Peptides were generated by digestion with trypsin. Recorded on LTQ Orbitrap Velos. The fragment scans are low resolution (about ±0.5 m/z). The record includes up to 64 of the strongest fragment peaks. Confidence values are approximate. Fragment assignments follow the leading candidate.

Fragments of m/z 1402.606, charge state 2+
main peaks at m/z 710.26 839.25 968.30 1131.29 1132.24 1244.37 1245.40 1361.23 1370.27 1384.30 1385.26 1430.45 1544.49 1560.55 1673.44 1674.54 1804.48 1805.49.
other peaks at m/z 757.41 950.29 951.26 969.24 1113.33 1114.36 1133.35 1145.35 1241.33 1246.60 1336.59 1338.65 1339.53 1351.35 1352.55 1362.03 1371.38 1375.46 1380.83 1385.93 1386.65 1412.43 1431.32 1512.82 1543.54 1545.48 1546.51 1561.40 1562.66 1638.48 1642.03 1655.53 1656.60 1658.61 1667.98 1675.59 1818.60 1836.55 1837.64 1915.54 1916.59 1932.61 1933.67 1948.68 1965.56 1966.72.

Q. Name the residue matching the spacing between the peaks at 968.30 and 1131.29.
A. That is a gap of 162.99, so it matches tyrosine (Y) (residue mass 163.06).

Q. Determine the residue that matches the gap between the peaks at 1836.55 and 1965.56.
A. The distance between the peaks is 129.01, which fits the residue mass of glutamate (E), 129.04.

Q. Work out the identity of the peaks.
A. y(6) 710.26, b(7) 757.41, y(7) 839.25, y(8)-H2O 950.29, y(8) 968.30, y(8) 13C 969.24, b(10)-H2O or y(9)-H2O 1113.33, b(10)-NH3 or y(9)-NH3 1114.36, y(9) 1131.29, y(9) 13C 1132.24, y(18)++ 1145.35, y(10) 1244.37, y(10) 13C 1245.40, y(11)-H2O 1412.43, y(11) 1430.45, y(11) 13C 1431.32, b(13)-NH3 1543.54, y(12) 1544.49, y(12) 13C 1545.48, b(13) 1560.55, b(13) 13C 1561.40, y(13)-H2O or b(14)-H2O 1655.53, y(13) 1673.44, y(13) 13C 1674.54, y(14) 1804.48, y(14) 13C 1805.49, b(15)-H2O 1818.60, b(15) 1836.55, y(15)-NH3 1915.54, y(15)-NH3 13C 1916.59, y(15) 1932.61, y(15) 13C 1933.67, b(16)-NH3 1948.68, b(16) 1965.56, b(16) 13C 1966.72

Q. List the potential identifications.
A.
#1 SSLVEQLDQMENWLYEEGEEC[Methylthio]VK [near certain]